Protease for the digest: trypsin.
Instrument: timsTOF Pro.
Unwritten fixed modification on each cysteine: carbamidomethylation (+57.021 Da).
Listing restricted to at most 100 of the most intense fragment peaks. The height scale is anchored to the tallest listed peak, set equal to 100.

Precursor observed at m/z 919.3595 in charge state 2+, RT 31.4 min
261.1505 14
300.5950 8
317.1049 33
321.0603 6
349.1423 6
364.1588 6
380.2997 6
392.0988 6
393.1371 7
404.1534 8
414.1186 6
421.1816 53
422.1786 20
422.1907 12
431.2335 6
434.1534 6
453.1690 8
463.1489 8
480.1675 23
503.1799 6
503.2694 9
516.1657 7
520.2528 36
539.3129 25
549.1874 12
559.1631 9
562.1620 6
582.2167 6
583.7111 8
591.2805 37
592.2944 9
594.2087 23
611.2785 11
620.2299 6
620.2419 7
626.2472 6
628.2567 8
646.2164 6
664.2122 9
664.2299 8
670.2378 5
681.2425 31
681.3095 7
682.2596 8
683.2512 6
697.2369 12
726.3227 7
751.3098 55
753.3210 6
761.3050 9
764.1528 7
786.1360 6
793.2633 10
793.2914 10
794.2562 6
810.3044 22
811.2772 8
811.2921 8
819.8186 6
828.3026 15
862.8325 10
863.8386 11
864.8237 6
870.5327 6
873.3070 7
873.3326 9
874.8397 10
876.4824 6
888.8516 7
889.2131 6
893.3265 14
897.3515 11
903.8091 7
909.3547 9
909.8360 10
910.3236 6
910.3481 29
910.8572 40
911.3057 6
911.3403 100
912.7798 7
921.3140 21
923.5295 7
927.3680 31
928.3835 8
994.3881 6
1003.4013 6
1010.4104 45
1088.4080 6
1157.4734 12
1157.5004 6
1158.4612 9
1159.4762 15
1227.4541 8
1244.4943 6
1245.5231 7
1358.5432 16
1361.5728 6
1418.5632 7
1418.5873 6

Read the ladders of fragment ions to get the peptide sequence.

Precursor at m/z 919.3595 and 2+, hence neutral mass 1836.704 Da.

y series | from C-terminus | start H2O + H+ (19.018):
y2 261.1505: +242.1327 = a mass that would fit E + L/I, or K + N
y3 421.1816: +160.0311 = C(+57.02)
y4 520.2528: +99.0712 = V
y5 591.2805: +71.0277 = A
y6 751.3098: +160.0293 = C(+57.02)
y7 911.3403: +160.0305 = C(+57.02)
y8 1010.4104: +99.0701 = V
y9 1157.4734: +147.0630 = F
y10 1244.4943: +87.0209 = S
y11 1358.5432: +114.0489 = N
What remains between the final y ion and the whole peptide (MH+)? 479.17 = a gap that this step does not resolve

Start at 1.007 (a proton) and follow the b series from the N-terminus:
b(n) 317.1049: +316.0976 = a gap that this step does not resolve
b(n) 480.1675: +163.0626 = Y
b(n) 594.2087: +114.0412 = N
b(n) 681.2425: +87.0338 = S
b(n) 828.3026: +147.0601 = F
b(n) 927.3680: +99.0654 = V

That gives [316.0976]YNSFVCCAVC[242.1327]; these steps do not settle the rest.

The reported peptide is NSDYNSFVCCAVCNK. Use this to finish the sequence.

Gap 316.0976 -> NSD (316.102)
Gap 242.1327 -> NK (242.138)
Its calculated mass is 1836.723 Da, and the precursor gives 1836.704.

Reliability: very strong, 99%
Ion assignments:
* 261.1505 = y2+
* 317.1049 = b3+
* 392.0988 = internal CCA
* 393.1371 = internal DYN
* 404.1534 = y3-NH3+
* 421.1816 = y3+
* 463.1489 = b4-NH3+
* 480.1675 = b4+
* 520.2528 = y4+
* 591.2805 = y5+
* 594.2087 = b5+
* 664.2122 = b6-NH3+
* 681.2425 = b6+
* 751.3098 = y6+
* 761.3050 = y12++
* 810.3044 = b7-H2O+
* 811.2921 = b7-NH3+
* 828.3026 = b7+
* 909.3547 = b8-H2O+
* 910.3481 = precursor-H2O++
* 910.8572 = precursor-NH3++
* 911.3403 = y7+
* 927.3680 = b8+
* 1010.4104 = y8+
* 1157.4734 = y9+
* 1244.4943 = y10+
* 1358.5432 = y11+